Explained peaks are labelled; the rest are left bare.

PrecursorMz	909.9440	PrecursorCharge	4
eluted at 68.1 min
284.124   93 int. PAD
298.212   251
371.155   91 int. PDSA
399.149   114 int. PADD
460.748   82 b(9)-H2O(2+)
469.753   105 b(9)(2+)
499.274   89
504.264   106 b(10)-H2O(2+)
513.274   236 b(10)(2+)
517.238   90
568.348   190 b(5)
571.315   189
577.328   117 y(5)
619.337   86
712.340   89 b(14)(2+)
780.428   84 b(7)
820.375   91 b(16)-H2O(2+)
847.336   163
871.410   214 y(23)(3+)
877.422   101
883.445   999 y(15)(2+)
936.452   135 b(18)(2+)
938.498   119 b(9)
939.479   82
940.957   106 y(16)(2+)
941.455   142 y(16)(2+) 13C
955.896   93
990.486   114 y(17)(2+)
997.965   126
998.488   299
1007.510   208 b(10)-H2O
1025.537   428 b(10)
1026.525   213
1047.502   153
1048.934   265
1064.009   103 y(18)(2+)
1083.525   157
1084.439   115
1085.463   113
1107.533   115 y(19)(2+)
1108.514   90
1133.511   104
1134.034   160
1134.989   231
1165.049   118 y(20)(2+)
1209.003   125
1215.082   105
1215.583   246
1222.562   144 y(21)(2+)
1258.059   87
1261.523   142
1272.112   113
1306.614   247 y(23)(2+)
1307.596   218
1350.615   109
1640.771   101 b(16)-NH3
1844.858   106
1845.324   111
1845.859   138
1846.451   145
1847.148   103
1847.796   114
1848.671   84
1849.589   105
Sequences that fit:
#1 RKPSVPDSASPADDSFVDPGERLYDLNMPAYVK, highly likely
Modifications: none
Calculated monoisotopic mass: 3635.7566 Da
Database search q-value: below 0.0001
Organism: Homo sapiens
Order taken from the database: R1-V5, P6-D7, S8-A9, P11-A12, P19-M28, P29-K33

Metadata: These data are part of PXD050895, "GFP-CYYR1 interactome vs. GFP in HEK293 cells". The analysed material came from Homo sapiens. Sample details: strain: HEK293; material: cell lysate; extract: GFP-Trap affinity pull-down. Digest: trypsin. Spectra were acquired by HCD fragmentation; the instrument was Q Exactive HF-X.